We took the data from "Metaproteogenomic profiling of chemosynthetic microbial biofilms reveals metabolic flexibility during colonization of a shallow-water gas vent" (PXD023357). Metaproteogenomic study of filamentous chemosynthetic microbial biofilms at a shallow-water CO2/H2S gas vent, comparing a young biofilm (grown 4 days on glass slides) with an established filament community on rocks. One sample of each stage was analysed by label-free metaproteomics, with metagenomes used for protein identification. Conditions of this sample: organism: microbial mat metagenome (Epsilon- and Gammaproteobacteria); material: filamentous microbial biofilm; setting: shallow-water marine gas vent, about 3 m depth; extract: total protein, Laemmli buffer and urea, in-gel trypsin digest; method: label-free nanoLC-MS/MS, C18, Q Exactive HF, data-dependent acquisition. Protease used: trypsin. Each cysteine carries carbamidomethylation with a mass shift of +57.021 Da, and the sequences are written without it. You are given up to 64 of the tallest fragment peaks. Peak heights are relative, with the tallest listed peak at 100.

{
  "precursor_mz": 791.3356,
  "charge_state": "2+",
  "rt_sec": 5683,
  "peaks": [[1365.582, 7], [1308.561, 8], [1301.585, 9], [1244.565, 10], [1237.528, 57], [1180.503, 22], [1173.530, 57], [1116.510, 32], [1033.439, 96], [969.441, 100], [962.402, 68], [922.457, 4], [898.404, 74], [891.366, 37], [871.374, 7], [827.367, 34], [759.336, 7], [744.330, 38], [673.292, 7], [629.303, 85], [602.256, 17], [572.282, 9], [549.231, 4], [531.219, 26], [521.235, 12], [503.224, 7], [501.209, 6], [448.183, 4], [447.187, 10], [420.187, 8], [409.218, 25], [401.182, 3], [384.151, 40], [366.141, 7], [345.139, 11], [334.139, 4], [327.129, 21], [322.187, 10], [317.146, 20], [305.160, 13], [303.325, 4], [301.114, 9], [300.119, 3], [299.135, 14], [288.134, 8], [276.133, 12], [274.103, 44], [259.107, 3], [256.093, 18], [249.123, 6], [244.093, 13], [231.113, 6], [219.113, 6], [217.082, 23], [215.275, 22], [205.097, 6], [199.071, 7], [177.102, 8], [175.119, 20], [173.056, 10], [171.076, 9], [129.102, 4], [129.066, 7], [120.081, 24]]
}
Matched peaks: y1 175.119, y2 322.187, y3 409.218, y4 572.282, y5 629.303, y6 744.330, y10 1180.503, y11 1237.528, y12 1308.561, y13 1365.582, b2 217.082, b3 274.103, b4 345.139, y2-NH3 305.160, b2-H2O 199.071, b3-H2O 256.093, b4-H2O 327.129, b5-H2O 384.151, a4 317.146, internal N(+0.98)GA 244.093, internal N(+0.98)GAG 301.114, immonium F 120.081
Best candidate: TN(+0.98)GAGYAAMDGYSFR
Confidence in the match: near certain
Other contenders: none
PTMs: deamidation on N2 | Elemental formula: C68H96N18O24S | Calculated monoisotopic mass: 1580.6566 Da | Explained intensity: 40% | Measured neutral mass: 1580.657 Da